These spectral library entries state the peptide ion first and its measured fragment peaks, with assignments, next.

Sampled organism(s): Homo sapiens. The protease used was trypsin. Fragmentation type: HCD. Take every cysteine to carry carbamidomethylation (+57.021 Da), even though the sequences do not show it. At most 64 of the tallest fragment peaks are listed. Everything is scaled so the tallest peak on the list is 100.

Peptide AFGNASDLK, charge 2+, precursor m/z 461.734
<peaks>
704.358; 100 y7
120.081; 85 immonium F
191.118; 80 a2
359.029; 42
429.088; 29
260.197; 22 y2
219.113; 20 b2
647.337; 12 y6
210.505; 11
110.072; 11
533.293; 10 y5
129.103; 9 y1-H2O
147.113; 8 y1
851.429; 7 y8
515.329; 6
687.332; 6 y7-NH3
347.175; 5
445.121; 5
402.246; 5
426.216; 4 y8++
130.086; 4 y1-NH3
129.066; 4
558.250; 4
341.017; 4
686.344; 4 y7-H2O
175.119; 4
375.224; 3 y3
240.098; 3
445.169; 3
141.102; 3
167.056; 3
276.135; 3 b3
115.087; 3
454.204; 3
730.335; 3
205.097; 2 internal FG
606.271; 2
664.382; 2
243.108; 2 internal GNA
210.493; 2
420.202; 2
427.157; 2
431.208; 2
102.055; 2
345.156; 2
317.128; 1
133.043; 1
455.576; 1
136.076; 1
433.147; 1
762.362; 1
410.132; 1
149.045; 1
239.114; 1
274.104; 1 internal ASD
177.102; 1 internal FG-CO
212.103; 1
319.140; 1 internal FGN
434.700; 1
203.103; 1
715.331; 1
</peaks>
Match probability: 99%

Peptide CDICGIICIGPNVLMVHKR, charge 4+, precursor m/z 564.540
<peaks>
783.466; 100 y6
246.127; 90 internal IC-CO
133.043; 82 a1
670.382; 78 y5
175.119; 76 y1
120.081; 70
129.102; 62
575.830; 55 y10++
914.490; 53
136.076; 50
606.201; 50 b5
185.165; 45
274.122; 45 internal IC
1150.653; 44 y10
331.143; 42 internal ICG
440.273; 40 y3
110.072; 39 immonium H
212.103; 38 internal PN
539.344; 36 y4
276.065; 36 b2
389.148; 35 b3
719.284; 32 b6
547.320; 32 y9++
882.535; 26 y7
131.118; 26
127.087; 25 internal GP-CO
996.575; 25 y8
340.198; 23
269.124; 23 internal GPN
199.181; 22
691.289; 22 a6
102.055; 22
143.118; 21
272.172; 19
201.123; 19
173.129; 19
113.071; 18
311.172; 18 internal PNV
493.117; 18
303.215; 17 y2
712.387; 17 y12++
368.194; 17 internal GPNV
183.113; 16
1093.640; 16 y9
436.256; 16
632.370; 16 y11++
578.205; 16 a5
147.113; 15
266.161; 15 internal HK
155.082; 14 internal GP
218.059; 14 internal CG
130.086; 14
159.113; 14
913.488; 13
346.149; 13
567.317; 13 y10-NH3++
116.017; 13
255.145; 12
723.416; 12
186.123; 11
559.253; 11
133.086; 11
464.251; 11
159.092; 11
</peaks>
Match probability: 99%

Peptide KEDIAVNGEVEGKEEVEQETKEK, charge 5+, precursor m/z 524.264
<peaks>
557.294; 100 b5
486.257; 37 b4
656.362; 23 b6
831.416; 16 y14++
654.649; 15 y17+++
717.361; 13 y12++
781.881; 13 y13++
616.635; 13 y16+++
258.145; 13 b2
301.114; 12 internal NGE
529.299; 10 a5
806.376; 9
648.973; 9
129.103; 9 y1-H2O
355.161; 8 b3-H2O
891.443; 8 y7
172.072; 8 internal NG
505.299; 8 y4
762.400; 7 y6
554.614; 7 y14+++
634.342; 7 y5
539.283; 7 b5-H2O
329.182; 6
383.156; 6
773.378; 6 y13-H2O++ M+1
426.199; 5
214.119; 5 internal VN
772.876; 5 y13-H2O++
373.169; 5 b3
201.124; 5 internal DI-CO
805.390; 5 b15-H2O++
242.150; 5
681.999; 5
187.072; 5 internal GE
642.969; 5
444.209; 5 internal EGKE
229.118; 5 internal DI
672.319; 4
687.672; 4 y18+++
924.446; 4 y16++
284.087; 4
745.373; 4 y6-NH3
555.289; 4
240.135; 4 b2-H2O
468.249; 4 b4-H2O
516.255; 3
540.275; 3
515.587; 3
495.759; 3 y8++
543.278; 3
155.118; 3
266.077; 3
276.155; 3 y2
147.113; 3 y1
279.150; 3 b5++
895.938; 3 y15++
400.184; 3 internal VNGE
521.591; 3 y13+++
229.635; 3
677.821; 3
654.311; 3
446.223; 2 y7++
437.222; 2 y7-H2O++
381.704; 2 y6++
</peaks>
Match probability: 99%

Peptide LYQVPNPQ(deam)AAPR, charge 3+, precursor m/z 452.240
<peaks>
447.242; 100
522.285; 69
414.246; 63 y4
457.763; 55
320.675; 50 y6++
640.343; 47 y6
364.731; 46
405.214; 41 b3
571.821; 34
249.160; 27 a2
513.279; 25
543.292; 24 y5
212.103; 24
136.076; 23 immonium Y
175.119; 20 y1
504.283; 18 b4
570.259; 17
422.244; 16
851.438; 14 y8
525.281; 14
615.338; 14
255.146; 13 y2-NH3
311.669; 13
272.172; 12 y2
227.104; 12
277.155; 11 b2
624.793; 11
612.264; 11
303.177; 11
200.140; 11
569.761; 11
292.129; 10
186.124; 10
774.446; 10
199.108; 9
228.134; 6
130.086; 5
435.336; 5
229.118; 5
550.223; 4
625.287; 4
716.380; 4
270.143; 4
561.752; 4
604.320; 4
129.103; 4
598.350; 4
183.113; 4
619.292; 4
167.082; 4
506.230; 4
674.422; 4
670.850; 4
201.124; 3
169.097; 3
182.129; 3
476.291; 3 a4
998.885; 3
298.140; 3 internal PQ(deam)A
715.379; 3 b6
252.134; 3
147.114; 3
301.754; 3
472.290; 3
</peaks>
Match probability: 90%